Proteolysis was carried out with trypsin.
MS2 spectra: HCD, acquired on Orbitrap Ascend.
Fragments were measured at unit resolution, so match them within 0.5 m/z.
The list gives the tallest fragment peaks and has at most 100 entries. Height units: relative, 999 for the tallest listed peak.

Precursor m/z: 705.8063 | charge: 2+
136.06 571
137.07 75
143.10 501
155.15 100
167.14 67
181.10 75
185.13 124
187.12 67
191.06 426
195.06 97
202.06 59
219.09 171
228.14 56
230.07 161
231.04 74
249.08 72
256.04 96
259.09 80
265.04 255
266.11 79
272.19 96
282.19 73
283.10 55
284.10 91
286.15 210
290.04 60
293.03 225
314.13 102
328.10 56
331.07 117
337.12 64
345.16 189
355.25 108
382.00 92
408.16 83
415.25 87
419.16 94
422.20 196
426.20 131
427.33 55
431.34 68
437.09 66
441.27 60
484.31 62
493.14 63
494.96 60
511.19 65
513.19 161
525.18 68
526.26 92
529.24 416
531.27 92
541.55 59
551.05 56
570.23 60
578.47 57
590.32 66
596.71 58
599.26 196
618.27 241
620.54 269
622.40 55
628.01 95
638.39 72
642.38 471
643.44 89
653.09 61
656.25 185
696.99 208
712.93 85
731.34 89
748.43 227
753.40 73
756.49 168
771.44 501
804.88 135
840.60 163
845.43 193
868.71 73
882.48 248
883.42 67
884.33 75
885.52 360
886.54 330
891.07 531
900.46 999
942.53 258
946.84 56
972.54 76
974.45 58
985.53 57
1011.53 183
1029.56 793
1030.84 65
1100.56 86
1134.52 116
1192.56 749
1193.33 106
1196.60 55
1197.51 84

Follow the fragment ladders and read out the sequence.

Taking the precursor at m/z 705.8063 with its charge of 2+, we get a neutral mass of 1409.598 Da.

y series, read from the C-terminus, starting from water plus a proton (19.018):
y ion 185.13: +166.11 = an unread stretch
y ion 286.15: +101.02 = T
y ion 415.25: +129.10 = E
y ion 529.24: +113.99 = N
y ion 642.38: +113.14 = L/I
y ion 771.44: +129.06 = E
y ion 900.46: +129.02 = E
y ion 1029.56: +129.10 = E
y ion 1192.56: +163.00 = Y
Remaining mass between the last y ion and MH+: 218.05 = a gap that fits A + F, or A + M(+15.99), or M + S (order open)

For the b series, read from the N-terminus and start from a proton (1.007):
b2 219.09: +218.08 = a gap that fits A + F, or A + M(+15.99), or M + S (order open)
b4 511.19: +292.10 = a gap that fits E + Y (order open)

Reading, N- to C-terminus: <218.08>YEEELNET<166.11> (unresolved stretches are given as masses). L = Leu or Ile.

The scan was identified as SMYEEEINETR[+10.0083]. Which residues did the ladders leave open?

SM weighs 218.073, for the gap of 218.08.
R[+10.0083] weighs 166.109, for the gap of 166.11.
The peptide's calculated mass is 1409.601 Da.

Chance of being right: 0.99
Fragment matches:
136.06 imm Y
167.14 y1-18
185.13 y1
191.06 a2
219.09 b2
286.15 y2
415.25 y3
493.14 b4-18
511.19 b4
529.24 y4
622.40 b5-18
642.38 y5
643.44 y5 M+1
696.99 prec-18^2
753.40 y6-18
771.44 y6
882.48 b7 or y7-18
900.46 y7
1011.53 y8-18
1029.56 y8
1192.56 y9